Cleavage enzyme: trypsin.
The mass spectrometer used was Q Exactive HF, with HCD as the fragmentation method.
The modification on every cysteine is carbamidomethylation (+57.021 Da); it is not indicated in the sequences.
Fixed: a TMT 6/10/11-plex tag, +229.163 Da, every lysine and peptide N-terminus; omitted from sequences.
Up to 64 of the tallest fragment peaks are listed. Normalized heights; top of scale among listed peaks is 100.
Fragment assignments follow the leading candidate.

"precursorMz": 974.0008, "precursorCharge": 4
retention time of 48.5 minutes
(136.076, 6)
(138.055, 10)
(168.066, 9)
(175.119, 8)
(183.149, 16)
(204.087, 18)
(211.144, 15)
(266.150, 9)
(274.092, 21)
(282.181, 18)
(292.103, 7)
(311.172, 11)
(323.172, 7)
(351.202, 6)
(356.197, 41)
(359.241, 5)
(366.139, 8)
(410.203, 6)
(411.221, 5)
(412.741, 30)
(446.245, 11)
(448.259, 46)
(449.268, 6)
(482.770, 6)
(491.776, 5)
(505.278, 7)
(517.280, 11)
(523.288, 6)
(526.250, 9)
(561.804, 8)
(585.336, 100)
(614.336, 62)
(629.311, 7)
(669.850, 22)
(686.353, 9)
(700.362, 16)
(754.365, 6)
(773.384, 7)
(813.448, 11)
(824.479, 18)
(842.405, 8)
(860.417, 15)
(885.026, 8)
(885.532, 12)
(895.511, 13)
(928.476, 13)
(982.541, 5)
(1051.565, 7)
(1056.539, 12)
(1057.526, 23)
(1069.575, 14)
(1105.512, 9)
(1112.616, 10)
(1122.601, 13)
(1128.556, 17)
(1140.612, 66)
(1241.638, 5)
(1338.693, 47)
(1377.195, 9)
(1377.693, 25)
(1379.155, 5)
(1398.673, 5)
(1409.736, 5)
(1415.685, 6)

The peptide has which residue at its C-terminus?
Arginine, written R.

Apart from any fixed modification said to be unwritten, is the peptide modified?
No, nothing to report.

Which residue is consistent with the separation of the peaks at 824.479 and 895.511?
The gap amounts to 71.032; the matching residue is alanine (A) at residue mass 71.037.

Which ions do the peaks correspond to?
175.119: y1+, 359.241: y3+, 585.336: y5+, 700.362: y6+, 813.448: y7+, 928.476: y8+, 1057.526: y9+, 1128.556: y10+, 1241.638: y11+, 1338.693: y12+, 669.850: y12++, 1409.736: y13+, 1377.195: y27++, 446.245: b2+, 614.336: b4+, 824.479: b6+, 895.511: b7+, 982.541: b8+, 1069.575: b9+, 1140.612: b10+, 1051.565: b9-H2O+, 1122.601: b10-H2O+, 1112.616: a10+, 183.149: internal-PL-CO, 211.144: internal-PL, 266.150: internal-PAP, 282.181: internal-APL, 311.172: internal-PVN, 323.172: internal-PPAG, 410.203: internal-PPAGS, 523.288: internal-PPAGSL, 526.250: internal-PLAED, 136.076: Y immonium, 1377.693: y27++ iso1

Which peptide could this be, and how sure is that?
SEPAPLASSAPPAGSLYSSPVNSSAPLAEDIDPELAR
How sure: high

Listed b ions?
b2, b4, b6, b7, b8, b9 and b10.